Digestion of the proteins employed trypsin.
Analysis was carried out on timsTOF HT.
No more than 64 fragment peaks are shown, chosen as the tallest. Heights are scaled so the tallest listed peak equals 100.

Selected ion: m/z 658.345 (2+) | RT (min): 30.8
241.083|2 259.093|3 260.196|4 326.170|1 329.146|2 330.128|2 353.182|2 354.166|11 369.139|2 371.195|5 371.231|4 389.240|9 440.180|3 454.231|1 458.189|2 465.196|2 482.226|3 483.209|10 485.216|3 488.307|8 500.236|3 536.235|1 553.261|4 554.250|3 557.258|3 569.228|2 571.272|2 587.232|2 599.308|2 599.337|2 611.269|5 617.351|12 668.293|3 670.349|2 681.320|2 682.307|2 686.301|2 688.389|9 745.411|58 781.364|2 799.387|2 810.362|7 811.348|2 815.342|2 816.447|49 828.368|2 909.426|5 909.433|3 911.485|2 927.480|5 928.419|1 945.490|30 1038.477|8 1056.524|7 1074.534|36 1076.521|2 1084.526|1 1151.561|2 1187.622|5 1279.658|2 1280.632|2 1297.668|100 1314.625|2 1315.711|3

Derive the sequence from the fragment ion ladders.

Precursor m/z 658.345 at 2+ works out to 1314.675 Da neutral mass.

y ions in order from the C-terminus, measured from water plus a proton (19.018):
y2 260.196: +241.178 = perhaps K + L/I (order unknown)
y3 389.240: +129.044 = E
y4 488.307: +99.067 = V
y5 617.351: +129.044 = E
y6 688.389: +71.038 = A
y7 745.411: +57.022 = G
y8 816.447: +71.036 = A
y9 945.490: +129.043 = E
y10 1074.534: +129.044 = E
y11 1187.622: +113.088 = L/I
Beyond the last y ion, up to the whole peptide (MH+): 128.06 = Q

The b-ion series, read from the N-terminus, with a start of 1.007 (one proton):
b 371.195: +370.188 = a gap (residues unknown)
b 500.236: +129.041 = E
b 571.272: +71.036 = A
b 828.368: +257.096 = perhaps C(+57.02) + P, or E + Q (order unknown)

Putting the steps together: QLEEAGAEVE<gap 241.178>. This is not a full sequence. Leu and Ile weigh the same, so both are written L.

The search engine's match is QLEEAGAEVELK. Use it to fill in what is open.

- LK: calculated 241.179, observed 241.178
Whole peptide: calculated 1314.667 Da, measured 1314.675.

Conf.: very high
Peak assignments: 260.196 is y2; 389.240 is y3; 488.307 is y4; 617.351 is y5; 688.389 is y6; 745.411 is y7; 816.447 is y8; 945.490 is y9; 1074.534 is y10; 1187.622 is y11; 371.195 is b3; 500.236 is b4; 571.272 is b5; 828.368 is b8; 371.231 is y3-H2O; 599.337 is y5-H2O; 927.480 is y9-H2O; 1056.524 is y10-H2O; 353.182 is b3-H2O; 354.166 is b3-NH3; 482.226 is b4-H2O; 483.209 is b4-NH3; 553.261 is b5-H2O; 554.250 is b5-NH3; 611.269 is b6-NH3; 681.320 is b7-H2O; 682.307 is b7-NH3; 810.362 is b8-H2O; 811.348 is b8-NH3; 909.433 is b9-H2O; 1038.477 is b10-H2O; 1151.561 is b11-H2O; 241.083 is int(EE-H2O); 259.093 is int(EE); 329.146 is int(EAGA); 330.128 is int(EEA)